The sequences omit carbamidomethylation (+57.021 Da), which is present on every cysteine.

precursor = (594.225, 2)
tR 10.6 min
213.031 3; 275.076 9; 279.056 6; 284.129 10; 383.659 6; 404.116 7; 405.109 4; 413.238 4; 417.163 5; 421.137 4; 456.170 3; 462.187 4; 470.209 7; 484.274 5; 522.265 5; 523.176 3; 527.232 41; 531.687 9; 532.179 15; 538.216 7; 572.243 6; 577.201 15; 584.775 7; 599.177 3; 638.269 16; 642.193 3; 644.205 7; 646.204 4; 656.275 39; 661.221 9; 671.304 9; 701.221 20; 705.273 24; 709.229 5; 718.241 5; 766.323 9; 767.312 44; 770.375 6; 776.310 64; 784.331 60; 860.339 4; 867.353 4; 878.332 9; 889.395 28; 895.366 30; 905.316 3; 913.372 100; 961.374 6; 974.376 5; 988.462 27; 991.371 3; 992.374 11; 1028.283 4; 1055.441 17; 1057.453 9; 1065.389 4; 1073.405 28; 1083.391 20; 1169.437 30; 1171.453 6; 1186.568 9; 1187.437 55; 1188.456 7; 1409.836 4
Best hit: NCEQEGWAGH
Certainty: 99%
Modified residues: only the fixed ones
Formula: C48H66N16O18S
Calculated monoisotopic mass: 1186.4462 Da
Matched intensity: 55%
Backbone bonds with an ion: 7 of 9
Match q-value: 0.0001
Source protein: Putative peptidase domain-containing protein (PDIGIT_LOCUS2863, A0A9W4U5V0)
Order not shown by the fragments: A8-H10
Fragment matches:
213.031 3 n/a; 275.076 9 b2; 279.056 6 n/a; 284.129 10 y3; 383.659 6 y7-H2O 2+; 404.116 7 b3; 405.109 4 n/a; 413.238 4 n/a; 417.163 5 n/a; 421.137 4 n/a; 456.170 3 n/a; 462.187 4 n/a; 470.209 7 y4; 484.274 5 n/a; 522.265 5 n/a; 523.176 3 n/a; 527.232 41 y5; 531.687 9 n/a; 532.179 15 b4; 538.216 7 n/a; 572.243 6 n/a; 577.201 15 n/a; 584.775 7 n/a; 599.177 3 n/a; 638.269 16 y6-H2O; 642.193 3 n/a; 644.205 7 n/a; 646.204 4 n/a; 656.275 39 y6; 661.221 9 b5; 671.304 9 n/a; 701.221 20 b6-NH3; 705.273 24 n/a; 709.229 5 n/a; 718.241 5 b6; 766.323 9 y7-H2O; 767.312 44 y7-NH3; 770.375 6 n/a; 776.310 64 n/a; 784.331 60 y7; 860.339 4 n/a; 867.353 4 n/a; 878.332 9 n/a; 889.395 28 n/a; 895.366 30 y8-H2O; 905.316 3 n/a; 913.372 100 y8; 961.374 6 n/a; 974.376 5 n/a; 988.462 27 n/a; 991.371 3 n/a; 992.374 11 n/a; 1028.283 4 n/a; 1055.441 17 n/a; 1057.453 9 n/a; 1065.389 4 n/a; 1073.405 28 y9; 1083.391 20 n/a; 1169.437 30 n/a; 1171.453 6 n/a; 1186.568 9 n/a; 1187.437 55 precursor; 1188.456 7 n/a; 1409.836 4 n/a

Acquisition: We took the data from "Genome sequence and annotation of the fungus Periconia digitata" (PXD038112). The sample was taken from Periconia digitata. Sample conditions: strain: Y3 (CNCM I-4278); material: mycelium. enzyme=trypsin. Mass spectrometer: timsTOF Pro.